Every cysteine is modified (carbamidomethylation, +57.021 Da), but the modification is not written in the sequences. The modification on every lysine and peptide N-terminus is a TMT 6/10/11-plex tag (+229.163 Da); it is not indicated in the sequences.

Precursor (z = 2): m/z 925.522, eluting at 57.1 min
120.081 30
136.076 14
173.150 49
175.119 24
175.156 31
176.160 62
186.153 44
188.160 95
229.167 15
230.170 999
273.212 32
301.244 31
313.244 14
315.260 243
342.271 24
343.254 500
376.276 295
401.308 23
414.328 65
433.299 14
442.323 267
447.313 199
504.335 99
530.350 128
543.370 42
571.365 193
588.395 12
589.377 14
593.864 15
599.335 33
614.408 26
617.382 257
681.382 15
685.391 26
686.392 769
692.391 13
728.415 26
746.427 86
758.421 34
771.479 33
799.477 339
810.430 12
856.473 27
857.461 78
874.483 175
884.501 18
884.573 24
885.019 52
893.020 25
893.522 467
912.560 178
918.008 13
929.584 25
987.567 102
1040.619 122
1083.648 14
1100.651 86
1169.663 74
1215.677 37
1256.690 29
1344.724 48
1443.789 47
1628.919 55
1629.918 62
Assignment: LVEDLIQESM[+15.9949]AK
Est. probability: 0.99
Other contenders: none
Chemical formula: C75[13C]8H142N16[15N]2O26S | Matched intensity: 83% | Bonds covered: 11 of 11 | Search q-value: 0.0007 | From protein: DnaJ homolog subfamily C member 28 (Dnajc28, Q8VCE1) | Location: 203-214 | Order not fixed by the main ion series: none
Fragment assignments: 230.170 whole tag; 686.392 b4; 343.254 b1; 893.522 prec-CH4SO++; 799.477 b5; 376.276 y1; 442.323 b2; 617.382 y4-CH4SO; 315.260 a1; 447.313 y2; 571.365 b3; 912.560 b6; 874.483 y6-CH4SO; 530.350 y3-CH4SO; 1040.619 b7; 987.567 y7-CH4SO; 746.427 y5-CH4SO; 1100.651 y8-CH4SO; 1169.663 b8; 414.328 a2; 1344.724 y10-CH4SO; 1443.789 y11-CH4SO; 543.370 a3; 1215.677 y9-CH4SO; 771.479 a5; 1256.690 b9; 681.382 y4; 810.430 y5

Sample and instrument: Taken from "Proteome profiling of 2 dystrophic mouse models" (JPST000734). Organism(s): Mus musculus. The sample: strain: C57BL/6 background; material: tibialis anterior muscle; health: mixed: healthy and Duchenne muscular dystrophy models; time: 16 weeks of age; multiplexed genotypes: wild type, mdx, mdx52 (3 mice each); fraction: IEF fraction 28. The proteins were cleaved with trypsin. The spectra come from Q Exactive, and fragmentation was by HCD.